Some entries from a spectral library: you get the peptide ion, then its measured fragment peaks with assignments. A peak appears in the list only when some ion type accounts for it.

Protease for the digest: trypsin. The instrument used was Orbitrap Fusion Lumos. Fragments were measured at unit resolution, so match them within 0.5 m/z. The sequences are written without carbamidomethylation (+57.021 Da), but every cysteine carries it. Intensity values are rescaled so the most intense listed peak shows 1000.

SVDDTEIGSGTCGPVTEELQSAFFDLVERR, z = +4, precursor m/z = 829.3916
```
159.11|112 a2+
187.17|68 b2+
443.28|74 y3-NH3+
620.53|81 y10++
629.33|95 b6-H2O+
647.35|88 b6+
672.49|133 y5+
679.57|139 y17+++
684.45|88 y11++
741.17|244 y12++
805.69|273 y13++
870.13|337 y14++
920.75|921 y15++
969.93|105 y16++
1009.69|65 y17-H2O++
1018.84|971 y17++
1038.78|99 b20++ or y18-NH3++
1047.30|1000 y18++
1063.63|74 y8-H2O+
1127.31|589 y19++
1278.38|343 y23++
1334.97|81 y24++
```
Confidence: 99%

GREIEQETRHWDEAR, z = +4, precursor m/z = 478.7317
```
175.14|166 y1+
228.22|371 y2-H2O+
343.25|306 b3+
375.30|262 y3+
421.96|579 b7++
456.34|635 b4+
474.62|1000 parent-H2O++++
490.40|359 y4+
536.04|681 y8++
568.40|178 b5-NH3+
585.35|511 b5+
600.46|872 y9++
664.55|744 y10++
676.33|194 y5+
696.33|160 b6-NH3+
713.33|188 b6+
842.50|198 b7+
```
Confidence: 99%

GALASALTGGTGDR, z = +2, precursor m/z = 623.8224
```
175.15|64 y1+
242.24|214 b3+
313.28|99 b4+
382.28|130 b5-H2O+
400.31|60 b5+
443.29|61 a6+
453.26|84 b6-H2O+
471.35|87 b6+
505.28|113 y5+
562.34|430 y6+
584.40|90 b7+
645.46|75 y7-H2O+
663.37|667 y7+
667.43|57 b8-H2O+
758.44|120 y8-H2O+
776.43|684 y8+
829.49|89 y9-H2O+
847.45|549 y9+
872.51|54 a11+
916.49|108 y10-H2O+
934.46|1000 y10+
987.52|93 y11-H2O+
1005.57|496 y11+
```
Confidence: 99%

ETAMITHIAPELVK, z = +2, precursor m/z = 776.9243
```
246.27|148 y2+
284.15|158 b3-H2O+
302.13|211 b3+
433.26|198 b4+
453.75|162 y8++
504.49|152 y9++
585.44|490 y5+
626.63|209 y11++
656.47|576 y6+
662.13|230 y12++
712.65|171 y13++
768.21|743 parent-H2O++
769.49|364 y7+
784.47|272 b7+
879.47|233 b8-H2O+
897.48|393 b8+
906.55|497 y8+
950.55|337 b9-H2O+
968.52|613 b9+
1007.63|1000 y9+
1120.75|426 y10+
1176.59|214 b11-H2O+
1194.63|357 b11+
1251.76|202 y11+
1289.75|158 b12-H2O+
1307.66|354 b12+
1322.83|169 y12+
1406.78|202 b13+
```
Confidence: 99%

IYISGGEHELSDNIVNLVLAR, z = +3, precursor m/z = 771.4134
```
249.29|365 a2+
277.33|331 b2+
359.37|146 y3+
458.44|255 y4+
571.49|265 y5+
651.52|143 b12++
685.55|864 y6+
699.50|127 b13-H2O++
708.50|211 b13++
784.62|972 y7+
857.50|118 b8+
897.65|181 y8+
909.79|158 y17-H2O++
918.77|336 y17++
928.30|344 b17++
962.36|864 y18++
1018.87|1000 y19++
1126.70|214 y10+
1213.71|476 y11+
1301.65|259 b12+
1326.80|359 y12+
1415.74|628 b13+
1455.86|259 y13+
1528.76|161 b14+
```
Confidence: 99%